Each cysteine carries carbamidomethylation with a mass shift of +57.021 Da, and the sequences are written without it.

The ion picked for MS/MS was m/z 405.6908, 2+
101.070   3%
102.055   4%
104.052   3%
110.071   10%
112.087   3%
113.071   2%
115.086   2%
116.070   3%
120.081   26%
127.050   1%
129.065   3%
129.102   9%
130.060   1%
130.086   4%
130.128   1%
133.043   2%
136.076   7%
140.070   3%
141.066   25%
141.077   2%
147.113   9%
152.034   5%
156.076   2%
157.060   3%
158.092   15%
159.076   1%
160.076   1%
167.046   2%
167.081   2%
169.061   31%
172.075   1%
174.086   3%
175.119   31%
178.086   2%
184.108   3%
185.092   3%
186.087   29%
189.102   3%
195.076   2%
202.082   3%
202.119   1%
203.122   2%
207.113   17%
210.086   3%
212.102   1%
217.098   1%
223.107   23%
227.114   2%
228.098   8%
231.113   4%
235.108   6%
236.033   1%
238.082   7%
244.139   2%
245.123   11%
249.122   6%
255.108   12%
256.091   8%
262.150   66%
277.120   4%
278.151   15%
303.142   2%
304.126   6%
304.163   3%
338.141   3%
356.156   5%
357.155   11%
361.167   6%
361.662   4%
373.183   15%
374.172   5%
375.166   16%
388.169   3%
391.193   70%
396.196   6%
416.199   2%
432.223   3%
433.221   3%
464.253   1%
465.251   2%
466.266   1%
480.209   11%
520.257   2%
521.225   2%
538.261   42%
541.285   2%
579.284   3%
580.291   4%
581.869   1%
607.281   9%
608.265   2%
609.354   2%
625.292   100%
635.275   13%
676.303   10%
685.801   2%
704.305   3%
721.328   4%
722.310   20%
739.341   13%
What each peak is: y1+ +R = 175.119 | y2+ +S = 262.150 | y3+ +E = 391.193 | y4+ +F = 538.261 | y5+ +S = 625.292 | y6+ +N = 739.341 | b2+ +AN = 186.087 | y2-H2O+ = 244.139 | y3-H2O+ = 373.183 | y5-H2O+ = 607.281 | y5-NH3+ = 608.265 | y6-H2O+ = 721.328 | y6-NH3+ = 722.310 | y6-H2O++ = 361.167 | y6-NH3++ = 361.662 | b2-NH3+ = 169.061 | b3-H2O+ = 255.108 | b3-NH3+ = 256.091 | a2+ = 158.092 | a3+ = 245.123 | internal-NS-CO = 174.086 | internal-NS = 202.082 | internal-SF-CO = 207.113 | internal-SF-H2O = 217.098 | internal-SF = 235.108 | internal-FE-CO = 249.122 | internal-FE = 277.120 | E immonium = 102.055 | R-NH3 immonium = 112.087 | F immonium = 120.081
ID: ANSFESR
ID confidence: 99%
Molecular formula: C33H51N11O13; Precursor error: +0.3 ppm; Cleavages seen: 6 of 6; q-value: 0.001; Precursor neutral mass: 809.367 Da; Order not shown by the fragments: none

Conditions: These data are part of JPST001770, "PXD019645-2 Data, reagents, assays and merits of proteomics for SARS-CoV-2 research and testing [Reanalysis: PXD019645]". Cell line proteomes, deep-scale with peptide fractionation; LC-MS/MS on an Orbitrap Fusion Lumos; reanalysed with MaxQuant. The sample was digested using trypsin. Instrument | Orbitrap Fusion Lumos.